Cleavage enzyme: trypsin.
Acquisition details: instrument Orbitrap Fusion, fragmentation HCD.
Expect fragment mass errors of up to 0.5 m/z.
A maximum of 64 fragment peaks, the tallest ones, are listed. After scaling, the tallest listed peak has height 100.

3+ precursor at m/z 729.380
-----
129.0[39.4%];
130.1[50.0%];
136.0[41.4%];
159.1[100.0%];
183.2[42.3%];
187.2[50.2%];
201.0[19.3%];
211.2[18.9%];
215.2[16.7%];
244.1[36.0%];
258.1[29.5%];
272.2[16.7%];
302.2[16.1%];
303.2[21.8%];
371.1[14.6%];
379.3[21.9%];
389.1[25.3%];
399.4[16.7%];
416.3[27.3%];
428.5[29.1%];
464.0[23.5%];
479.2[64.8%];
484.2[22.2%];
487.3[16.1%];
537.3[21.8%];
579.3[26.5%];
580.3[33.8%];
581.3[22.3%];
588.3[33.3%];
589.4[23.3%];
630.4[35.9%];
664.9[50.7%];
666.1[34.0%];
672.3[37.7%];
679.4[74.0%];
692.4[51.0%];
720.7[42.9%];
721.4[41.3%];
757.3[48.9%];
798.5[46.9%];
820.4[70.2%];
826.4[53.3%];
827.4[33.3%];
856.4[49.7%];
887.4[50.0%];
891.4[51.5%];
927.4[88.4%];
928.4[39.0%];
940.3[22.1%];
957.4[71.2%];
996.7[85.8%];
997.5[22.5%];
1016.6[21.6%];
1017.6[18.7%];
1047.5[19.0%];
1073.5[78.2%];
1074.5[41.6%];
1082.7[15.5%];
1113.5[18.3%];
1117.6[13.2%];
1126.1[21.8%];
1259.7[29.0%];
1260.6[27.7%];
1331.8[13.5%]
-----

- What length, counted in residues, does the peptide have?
  The peptide has 21 residues.

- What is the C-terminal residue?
  It is arginine (R).

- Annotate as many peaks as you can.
  y2 +KR at 303.2, y3 +I at 416.3, y4 +A at 487.3, y5 +T at 588.3, y8 +ADI at 887.4, y9 +E at 1016.6, y10 +G at 1073.5, y10++ at 537.3, y11 +W at 1259.7, y11++ at 630.4, b2 +SR at 244.1, b8 at 757.3, b8++ at 379.3, b9 +V at 856.4, b10 +A at 927.4, b10++ at 464.0, b11 +W at 1113.5, imm. W at 159.1, b10 iso1 at 928.4, y10 iso1 at 1074.5, y11 iso1 at 1260.6

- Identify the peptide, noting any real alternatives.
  {"SRDAQAAGVAWGEADITAIKR": 0.99}

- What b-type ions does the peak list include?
  b2, b8, b9, b10 and b11.